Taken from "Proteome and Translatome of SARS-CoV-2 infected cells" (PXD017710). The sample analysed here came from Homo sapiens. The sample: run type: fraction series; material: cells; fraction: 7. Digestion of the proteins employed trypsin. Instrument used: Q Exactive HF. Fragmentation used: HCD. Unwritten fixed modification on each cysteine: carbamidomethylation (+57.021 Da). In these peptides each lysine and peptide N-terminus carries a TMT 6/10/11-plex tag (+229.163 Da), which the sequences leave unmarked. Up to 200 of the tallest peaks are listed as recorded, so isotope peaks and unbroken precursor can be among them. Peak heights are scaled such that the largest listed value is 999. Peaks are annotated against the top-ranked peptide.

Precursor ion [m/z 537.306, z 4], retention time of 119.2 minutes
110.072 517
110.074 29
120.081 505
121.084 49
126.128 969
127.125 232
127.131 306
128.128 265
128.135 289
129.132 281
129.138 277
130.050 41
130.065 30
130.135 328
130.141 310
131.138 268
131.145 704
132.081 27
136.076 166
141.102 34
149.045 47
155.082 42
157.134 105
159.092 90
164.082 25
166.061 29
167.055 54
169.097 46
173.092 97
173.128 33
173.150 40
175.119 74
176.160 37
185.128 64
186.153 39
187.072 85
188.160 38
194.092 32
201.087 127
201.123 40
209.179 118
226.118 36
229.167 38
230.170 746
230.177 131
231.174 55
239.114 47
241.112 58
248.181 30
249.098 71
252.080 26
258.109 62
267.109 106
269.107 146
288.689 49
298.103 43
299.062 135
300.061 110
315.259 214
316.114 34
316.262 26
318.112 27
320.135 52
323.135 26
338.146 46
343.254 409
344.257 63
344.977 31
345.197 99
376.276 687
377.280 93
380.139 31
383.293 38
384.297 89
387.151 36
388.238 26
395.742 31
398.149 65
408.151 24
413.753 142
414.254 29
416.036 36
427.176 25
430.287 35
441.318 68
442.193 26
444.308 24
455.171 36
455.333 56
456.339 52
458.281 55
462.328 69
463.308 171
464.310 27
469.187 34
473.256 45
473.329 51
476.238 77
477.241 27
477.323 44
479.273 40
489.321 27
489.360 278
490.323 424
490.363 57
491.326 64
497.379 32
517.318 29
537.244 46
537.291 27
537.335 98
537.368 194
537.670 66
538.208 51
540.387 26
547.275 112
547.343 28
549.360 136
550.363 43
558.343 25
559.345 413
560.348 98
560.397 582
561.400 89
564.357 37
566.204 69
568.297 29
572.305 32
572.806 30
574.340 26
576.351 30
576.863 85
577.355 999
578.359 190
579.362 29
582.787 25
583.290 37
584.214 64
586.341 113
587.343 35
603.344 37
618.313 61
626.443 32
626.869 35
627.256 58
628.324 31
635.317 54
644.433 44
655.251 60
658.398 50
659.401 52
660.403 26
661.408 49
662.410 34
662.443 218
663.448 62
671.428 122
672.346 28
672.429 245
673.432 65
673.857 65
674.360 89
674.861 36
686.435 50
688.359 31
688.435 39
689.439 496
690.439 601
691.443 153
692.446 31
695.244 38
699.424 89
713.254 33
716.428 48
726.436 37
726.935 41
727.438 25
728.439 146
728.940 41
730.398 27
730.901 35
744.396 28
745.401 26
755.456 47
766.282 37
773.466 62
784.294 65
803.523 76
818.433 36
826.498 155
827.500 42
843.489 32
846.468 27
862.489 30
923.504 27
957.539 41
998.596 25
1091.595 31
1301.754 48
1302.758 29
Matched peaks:
m/z 376.28: y1
m/z 489.36: y2
m/z 560.40: y3
m/z 689.44: y4
m/z 826.50: y5
m/z 413.75: y5²⁺
m/z 957.54: y6
m/z 479.27: y6²⁺
m/z 572.31: y8²⁺
m/z 672.35: y10²⁺
m/z 343.25: b1
m/z 490.32: b2
m/z 577.36: b3
m/z 690.44: b4
m/z 803.52: b5
m/z 671.43: y4-H2O
m/z 559.35: b3-H2O
m/z 672.43: b4-H2O
m/z 315.26: a1
m/z 462.33: a2
m/z 549.36: a3
m/z 662.44: a4
m/z 157.13: internal-IA-CO
m/z 173.09: internal-AE-CO
m/z 173.13: internal-SI-CO
m/z 185.13: internal-IA
m/z 187.07: internal-EG
m/z 201.09: internal-AE
m/z 201.12: internal-SI
m/z 239.11: internal-HE-CO
m/z 241.11: internal-MH-CO
m/z 249.10: internal-HE-H2O
m/z 258.11: internal-AEG
m/z 267.11: internal-HE
m/z 269.11: internal-MH
m/z 298.10: internal-EGE-H2O
m/z 316.11: internal-EGE
m/z 318.11: internal-GEM
m/z 320.14: internal-HEA-H2O
m/z 338.15: internal-HEA
m/z 380.14: internal-EMH-H2O
m/z 387.15: internal-AEGE
m/z 398.15: internal-EMH
m/z 455.17: internal-GEMH
m/z 469.19: internal-MHEA
m/z 110.07: imm H
m/z 120.08: imm F
m/z 230.17: tag ion
m/z 126.13: reporter
m/z 127.13: reporter
m/z 127.13: reporter
m/z 128.13: reporter
m/z 128.14: reporter
m/z 129.13: reporter
m/z 129.14: reporter
m/z 130.14: reporter
m/z 130.14: reporter
m/z 131.14: reporter
m/z 131.15: reporter
m/z 121.08: imm F+i
m/z 231.17: tag ion+i
m/z 316.26: a1+i
m/z 344.26: b1+i
m/z 377.28: y1+i
m/z 414.25: y5²⁺+i
m/z 490.36: y2+i
m/z 491.33: b2+i
m/z 550.36: a3+i
m/z 560.35: b3-H2O+i
m/z 561.40: y3+i
m/z 572.81: y8²⁺+i
m/z 578.36: b3+i
m/z 579.36: b3+2i
m/z 663.45: a4+i
m/z 673.43: b4-H2O+i
m/z 691.44: b4+i
m/z 692.45: b4+2i
m/z 827.50: y5+i
Peptide: IFSIIAEGEMHEAIK (confidence 99%)
Molecular formula: C92[13C]8H162N20[15N]2O27S
Protein: Importin-5 (IPO5, O00410)
Protein positions: 1038-1052
Protein's organism: Homo sapiens
Neutral mass: 2145.195 Da
Residues the ladder does not order: A6-E7, G8-E9
Apparently also in the isolation window: DMAAFNERPIIFALSNPTSK/5 at m/z 536.90, with y2 463.31, b2 476.24, b3 547.28, y3 564.36, b4 618.31, y4 661.41, y6 862.49